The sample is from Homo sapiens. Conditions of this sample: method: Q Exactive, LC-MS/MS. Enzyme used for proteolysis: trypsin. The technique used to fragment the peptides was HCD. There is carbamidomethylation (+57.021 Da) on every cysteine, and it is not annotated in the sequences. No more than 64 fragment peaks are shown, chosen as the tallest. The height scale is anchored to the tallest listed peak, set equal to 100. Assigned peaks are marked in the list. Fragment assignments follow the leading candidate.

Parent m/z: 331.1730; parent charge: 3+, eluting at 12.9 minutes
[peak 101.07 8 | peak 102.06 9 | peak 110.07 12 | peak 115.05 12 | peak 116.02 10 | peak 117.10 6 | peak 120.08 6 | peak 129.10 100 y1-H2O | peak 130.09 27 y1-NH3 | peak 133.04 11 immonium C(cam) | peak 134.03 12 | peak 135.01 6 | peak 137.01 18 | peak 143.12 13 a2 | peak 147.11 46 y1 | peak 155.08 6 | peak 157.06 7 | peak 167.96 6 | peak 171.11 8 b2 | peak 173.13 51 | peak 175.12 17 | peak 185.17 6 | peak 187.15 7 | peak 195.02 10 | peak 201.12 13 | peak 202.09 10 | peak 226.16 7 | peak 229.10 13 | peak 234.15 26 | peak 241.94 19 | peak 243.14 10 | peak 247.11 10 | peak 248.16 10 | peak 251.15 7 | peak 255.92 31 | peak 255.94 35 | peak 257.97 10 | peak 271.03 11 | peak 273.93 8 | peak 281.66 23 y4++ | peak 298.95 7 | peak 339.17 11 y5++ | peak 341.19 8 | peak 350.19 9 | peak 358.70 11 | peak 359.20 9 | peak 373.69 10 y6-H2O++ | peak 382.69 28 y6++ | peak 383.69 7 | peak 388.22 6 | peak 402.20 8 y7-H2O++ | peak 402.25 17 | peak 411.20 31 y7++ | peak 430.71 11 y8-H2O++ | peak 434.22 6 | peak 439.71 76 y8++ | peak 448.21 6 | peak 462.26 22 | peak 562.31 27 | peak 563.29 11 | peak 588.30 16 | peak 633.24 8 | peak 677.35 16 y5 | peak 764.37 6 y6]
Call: LGGSDCRVK, very high
Elemental formula: C39H70N14O14S; Theoretical neutral mass: 990.4917 Da; Mass error: +5.5 ppm; Cleavages seen: 6 of 8; Protein: Aldo-keto reductase family 7 member A3 (AKR7A3, O95154); Residues: 65-73; Residues whose order the peaks leave open: C6-V8